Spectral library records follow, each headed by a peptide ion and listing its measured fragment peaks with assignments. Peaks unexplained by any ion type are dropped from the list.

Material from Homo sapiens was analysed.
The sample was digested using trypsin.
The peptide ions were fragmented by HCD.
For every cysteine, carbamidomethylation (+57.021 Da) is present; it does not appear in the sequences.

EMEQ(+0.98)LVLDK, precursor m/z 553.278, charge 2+
129.103:26%(y1-H2O)  130.087:24%(y1-NH3)  147.114:47%(y1)  185.166:16%(internal-LV-CO)  213.161:17%(internal-LV)  233.097:25%(a2)
241.083:53%(internal-EQ(+0.98)-H2O)  243.081:36%(b2-H2O)  243.135:11%(internal-Q(+0.98)L)  244.130:13%(y2-H2O)  245.114:9%(y2-NH3)  259.094:58%(internal-EQ(+0.98))
261.092:7%(b2)  262.141:90%(y2)  328.189:8%(internal-VLD)  342.205:8%(internal-Q(+0.98)LV)  354.168:21%(internal-EQ(+0.98)L-H2O)  357.216:8%(y3-H2O)
372.125:26%(b3-H2O)  372.178:14%(internal-EQ(+0.98)L)  375.226:100%(y3)  474.295:60%(y4)  501.168:25%(b4-H2O)  587.380:41%(y5)
698.412:13%(y6-H2O)  716.423:25%(y6)  827.456:12%(y7-H2O)  845.467:23%(y7)
Est. probability: 0.99

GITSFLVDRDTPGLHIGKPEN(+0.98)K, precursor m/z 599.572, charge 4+
110.072:47%(H immonium)  120.081:65%(F immonium)  129.103:43%(y1-H2O)  130.086:24%(y1-NH3)  143.118:100%(a2)  147.113:41%(y1)
171.113:30%(b2)  244.167:11%(a3)  262.140:11%(y2)  488.234:11%(y4)  595.070:10%(prec-H2O++++)  595.319:10%(prec-NH3++++)
595.826:11%(y11++)  630.675:13%(y17+++)  646.356:10%(y12++)  673.356:21%(y6)  679.695:17%(y18+++)  708.708:20%(y19+++)
742.389:60%(y20+++)  786.432:14%(y7)
Est. probability: 0.99

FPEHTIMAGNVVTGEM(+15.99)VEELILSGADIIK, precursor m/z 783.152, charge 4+
120.081:30%(F immonium)  130.087:9%(y1-NH3)  147.113:20%(y1)  183.113:11%(internal-VT-H2O)  201.123:10%(internal-VT)  260.197:18%(y2)
331.125:12%(internal-SGAD)  334.107:12%(internal-GEM(+15.99))  357.177:10%(internal-GADI)  373.281:9%(y3)  435.154:13%(internal-TGEM(+15.99))  549.756:32%(b10++)
599.289:30%(b11++)  616.367:81%(y6)  703.399:100%(y7)  725.359:9%(b6)  816.483:80%(y8)  856.402:10%(b7)
929.572:29%(y9)  984.462:9%(b9)  1042.655:10%(y10)  1044.479:15%(b19++)  1098.506:31%(b10)  1197.574:20%(b11)
1296.640:12%(b12)
Est. probability: 0.99

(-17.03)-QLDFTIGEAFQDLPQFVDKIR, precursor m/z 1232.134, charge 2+
120.081:37%(F immonium)  175.119:14%(y1)  231.113:14%(internal-FT-H2O)  249.124:6%(internal-FT)  258.109:8%(internal-GEA)  288.203:7%(y2)
340.150:23%(b3)  346.139:18%(internal-DFT-H2O)  364.151:7%(internal-DFT)  391.161:10%(internal-FQD)  416.298:41%(y3)  459.224:21%(a4)
462.199:7%(internal-AFQD)  487.219:23%(b4)  531.325:19%(y4)  570.256:100%(b5-H2O)  588.266:59%(b5)  630.395:10%(y5)
683.340:35%(b6-H2O)  758.371:11%(b7)  777.463:10%(y6)  985.548:8%(y8-NH3)
Est. probability: 0.99